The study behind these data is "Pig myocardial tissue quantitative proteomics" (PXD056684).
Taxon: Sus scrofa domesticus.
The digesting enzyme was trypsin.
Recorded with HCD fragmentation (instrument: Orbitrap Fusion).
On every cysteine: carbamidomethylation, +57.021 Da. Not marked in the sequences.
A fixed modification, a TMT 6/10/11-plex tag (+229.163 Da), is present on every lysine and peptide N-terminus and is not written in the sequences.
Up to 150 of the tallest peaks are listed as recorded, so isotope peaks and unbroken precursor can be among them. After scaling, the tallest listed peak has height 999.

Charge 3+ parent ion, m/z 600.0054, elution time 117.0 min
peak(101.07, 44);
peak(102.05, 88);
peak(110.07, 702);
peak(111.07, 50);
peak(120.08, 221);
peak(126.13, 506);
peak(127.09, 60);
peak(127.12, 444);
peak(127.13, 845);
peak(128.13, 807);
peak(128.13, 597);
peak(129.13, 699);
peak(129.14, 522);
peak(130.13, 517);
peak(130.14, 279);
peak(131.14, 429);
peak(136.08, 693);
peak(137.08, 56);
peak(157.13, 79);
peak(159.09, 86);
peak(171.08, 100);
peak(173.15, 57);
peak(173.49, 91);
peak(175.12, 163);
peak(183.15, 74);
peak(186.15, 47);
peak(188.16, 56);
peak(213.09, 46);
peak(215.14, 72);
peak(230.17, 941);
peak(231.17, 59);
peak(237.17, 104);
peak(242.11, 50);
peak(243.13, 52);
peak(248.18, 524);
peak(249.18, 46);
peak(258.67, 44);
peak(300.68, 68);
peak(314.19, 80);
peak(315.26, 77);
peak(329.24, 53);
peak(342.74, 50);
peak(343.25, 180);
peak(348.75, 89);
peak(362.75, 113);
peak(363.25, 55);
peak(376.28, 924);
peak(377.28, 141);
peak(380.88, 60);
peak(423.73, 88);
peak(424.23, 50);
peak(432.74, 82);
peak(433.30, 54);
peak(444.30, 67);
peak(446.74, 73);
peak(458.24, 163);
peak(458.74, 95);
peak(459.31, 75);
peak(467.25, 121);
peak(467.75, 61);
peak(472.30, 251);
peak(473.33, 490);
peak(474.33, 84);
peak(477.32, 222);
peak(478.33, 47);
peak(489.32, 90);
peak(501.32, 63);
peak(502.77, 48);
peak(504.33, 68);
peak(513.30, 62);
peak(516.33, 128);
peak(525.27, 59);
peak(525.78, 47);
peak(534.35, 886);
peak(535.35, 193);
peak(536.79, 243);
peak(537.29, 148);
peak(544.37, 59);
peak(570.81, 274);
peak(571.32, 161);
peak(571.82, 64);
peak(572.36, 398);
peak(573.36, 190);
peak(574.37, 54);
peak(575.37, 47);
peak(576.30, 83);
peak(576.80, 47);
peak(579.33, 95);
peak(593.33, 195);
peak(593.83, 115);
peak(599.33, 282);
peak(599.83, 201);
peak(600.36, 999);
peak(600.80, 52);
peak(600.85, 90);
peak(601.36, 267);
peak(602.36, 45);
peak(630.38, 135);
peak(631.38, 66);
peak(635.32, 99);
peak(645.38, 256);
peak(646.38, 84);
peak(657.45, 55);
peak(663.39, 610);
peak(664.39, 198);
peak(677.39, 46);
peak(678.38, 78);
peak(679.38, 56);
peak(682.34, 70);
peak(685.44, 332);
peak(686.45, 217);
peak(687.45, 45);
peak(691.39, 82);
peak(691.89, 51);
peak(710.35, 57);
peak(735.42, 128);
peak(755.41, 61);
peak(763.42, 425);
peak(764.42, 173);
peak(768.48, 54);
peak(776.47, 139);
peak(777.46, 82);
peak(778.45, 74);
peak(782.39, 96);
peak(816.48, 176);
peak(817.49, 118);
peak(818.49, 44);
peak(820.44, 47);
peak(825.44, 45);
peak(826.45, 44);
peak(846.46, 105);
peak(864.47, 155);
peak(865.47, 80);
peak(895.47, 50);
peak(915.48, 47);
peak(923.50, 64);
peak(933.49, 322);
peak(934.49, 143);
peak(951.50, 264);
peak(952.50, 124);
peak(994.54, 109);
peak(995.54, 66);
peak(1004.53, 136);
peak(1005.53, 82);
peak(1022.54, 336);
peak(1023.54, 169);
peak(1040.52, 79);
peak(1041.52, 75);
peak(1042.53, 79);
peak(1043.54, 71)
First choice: LEQYTSAIEGTK
Certainty: very strong, 99%
Close rivals: n/a
Intensity explained: 59%
Observed mass: 1796.994 Da
Matched peaks: 376.28 y1, 477.32 y2, 534.35 y3, 663.39 y4, 776.47 y5, 343.25 b1, 472.30 b2, 763.42 b4, 864.47 b5, 951.50 b6, 1022.54 b7, 459.31 y2-H2O, 516.33 y3-H2O, 258.67 y3-H2O++, 645.38 y4-H2O, 846.46 b5-H2O, 933.49 b6-H2O, 1004.53 b7-H2O, 315.26 a1, 444.30 a2, 572.36 a3, 735.42 a4, 923.50 a6, 994.54 a7, 215.14 int(IE-CO), 243.13 int(IE), 101.07 Imm-Q, 102.05 Imm-E, 136.08 Imm-Y, 230.17 whole tag, 126.13 reporter ion, 127.12 reporter ion, 127.13 reporter ion, 128.13 reporter ion, 128.13 reporter ion, 129.13 reporter ion, 129.14 reporter ion, 130.13 reporter ion, 130.14 reporter ion, 131.14 reporter ion, 137.08 Imm-Y isotope, 231.17 whole tag isotope, 377.28 y1 isotope, 478.33 y2 isotope, 535.35 y3 isotope, 573.36 a3 isotope, 574.37 a3 2nd isotope, 646.38 y4-H2O isotope, 664.39 y4 isotope, 764.42 b4 isotope, 865.47 b5 isotope, 934.49 b6-H2O isotope, 952.50 b6 isotope, 995.54 a7 isotope, 1005.53 b7-H2O isotope, 1023.54 b7 isotope